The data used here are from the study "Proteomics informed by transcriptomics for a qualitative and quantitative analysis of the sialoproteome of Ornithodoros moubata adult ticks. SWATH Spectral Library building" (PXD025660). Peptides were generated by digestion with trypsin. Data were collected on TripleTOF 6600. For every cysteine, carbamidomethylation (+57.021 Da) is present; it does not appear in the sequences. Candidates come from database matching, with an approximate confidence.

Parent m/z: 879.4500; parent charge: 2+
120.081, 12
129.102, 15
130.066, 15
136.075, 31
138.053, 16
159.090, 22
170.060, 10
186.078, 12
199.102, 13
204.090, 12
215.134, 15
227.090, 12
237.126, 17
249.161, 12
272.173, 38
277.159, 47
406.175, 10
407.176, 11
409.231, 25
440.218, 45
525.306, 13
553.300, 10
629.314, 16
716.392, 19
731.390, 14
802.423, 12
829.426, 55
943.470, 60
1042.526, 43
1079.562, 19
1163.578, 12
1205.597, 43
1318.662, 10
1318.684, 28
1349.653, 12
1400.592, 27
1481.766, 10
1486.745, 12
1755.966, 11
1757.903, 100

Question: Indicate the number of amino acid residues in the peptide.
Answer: Length: 13 residues.

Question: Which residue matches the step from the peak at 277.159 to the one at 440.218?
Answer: Difference 163.059, in line with tyrosine (Y) (residue mass 163.063).

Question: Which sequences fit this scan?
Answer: LYYLYVNPHWHPR [almost certain]

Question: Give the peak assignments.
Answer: {"parent": 1757.903, "y7": 943.470, "y6": 829.426, "b2": 277.159, "b3": 440.218, "y8": 1042.526, "y9": 1205.597, "y2": 272.173, "immonium Y": 136.075, "y10": 1318.684, "y3": 409.231, "immonium W": 159.090, "b5": 716.392, "a4": 525.306, "b11": 1486.745, "a2": 249.161, "b10": 1349.653, "b9": 1163.578, "y11": 1481.766, "b4": 553.300}